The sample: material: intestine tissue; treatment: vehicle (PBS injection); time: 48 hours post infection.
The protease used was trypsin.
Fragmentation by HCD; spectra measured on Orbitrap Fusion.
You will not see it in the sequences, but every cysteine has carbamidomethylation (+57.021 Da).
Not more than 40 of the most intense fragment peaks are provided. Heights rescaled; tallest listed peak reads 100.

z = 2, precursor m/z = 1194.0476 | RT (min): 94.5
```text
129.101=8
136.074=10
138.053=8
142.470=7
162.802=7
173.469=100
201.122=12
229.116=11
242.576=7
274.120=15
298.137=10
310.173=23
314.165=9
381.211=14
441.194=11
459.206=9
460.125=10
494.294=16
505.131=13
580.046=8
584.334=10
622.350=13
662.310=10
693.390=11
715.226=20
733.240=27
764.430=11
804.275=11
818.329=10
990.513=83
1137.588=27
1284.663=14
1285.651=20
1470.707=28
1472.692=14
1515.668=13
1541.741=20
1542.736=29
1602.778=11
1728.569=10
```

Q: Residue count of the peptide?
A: 22 amino acid residues.

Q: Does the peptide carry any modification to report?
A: Modifications to report: none.

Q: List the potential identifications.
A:
- LCGGDDDIAGEFFPEAAQIAYK (prob. 0.99)

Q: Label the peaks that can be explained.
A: 129.101 = y(1)-H2O, 136.074 = Y immonium, 201.122 = DI-CO internal, 229.116 = DI internal, 274.120 = b(2), 298.137 = PEA internal, 310.173 = y(2), 381.211 = y(3), 494.294 = y(4), 622.350 = y(5), 693.390 = y(6), 715.226 = b(7)-H2O, 733.240 = b(7), 764.430 = y(7), 990.513 = y(9), 1137.588 = y(10), 1284.663 = y(11), 1470.707 = y(13), 1541.741 = y(14), 1542.736 = y(14) 13C

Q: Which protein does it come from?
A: Annexin (H4Q32_021080, A0ABQ8M294), residues 315 to 336.

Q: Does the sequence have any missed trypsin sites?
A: None were missed.